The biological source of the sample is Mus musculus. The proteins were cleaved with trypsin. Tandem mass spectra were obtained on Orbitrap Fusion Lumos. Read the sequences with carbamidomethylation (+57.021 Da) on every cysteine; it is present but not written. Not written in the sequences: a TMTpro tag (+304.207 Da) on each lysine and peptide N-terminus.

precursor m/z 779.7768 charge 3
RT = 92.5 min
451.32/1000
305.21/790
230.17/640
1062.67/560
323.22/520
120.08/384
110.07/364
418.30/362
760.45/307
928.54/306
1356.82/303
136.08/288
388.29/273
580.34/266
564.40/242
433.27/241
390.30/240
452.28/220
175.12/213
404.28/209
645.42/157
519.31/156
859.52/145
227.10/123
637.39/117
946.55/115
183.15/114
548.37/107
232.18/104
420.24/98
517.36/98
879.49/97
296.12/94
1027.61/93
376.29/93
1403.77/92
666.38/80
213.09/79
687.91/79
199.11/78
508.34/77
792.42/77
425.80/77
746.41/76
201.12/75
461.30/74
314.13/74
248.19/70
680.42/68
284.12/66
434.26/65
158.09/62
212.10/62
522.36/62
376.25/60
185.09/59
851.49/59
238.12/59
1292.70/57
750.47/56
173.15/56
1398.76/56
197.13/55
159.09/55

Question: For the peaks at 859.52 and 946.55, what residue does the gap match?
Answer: They sit 87.03 apart, and that matches serine (S) (residue mass 87.03).

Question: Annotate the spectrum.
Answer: 296.12: int(PES-H2O), 305.21: intact tag, 314.13: int(PES), 433.27: b1, 451.32: y1, 564.40: y2, 645.42: b3, 750.47: y4, 760.45: b4, 859.52: b5, 928.54: b6-H2O, 946.55: b6, 1027.61: b7-H2O, 1292.70: y10

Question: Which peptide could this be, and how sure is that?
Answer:
1) QVIDVSVPESAASADLK (99%)

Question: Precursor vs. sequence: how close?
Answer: Calc. m/z 779.7768, error +0.1 ppm.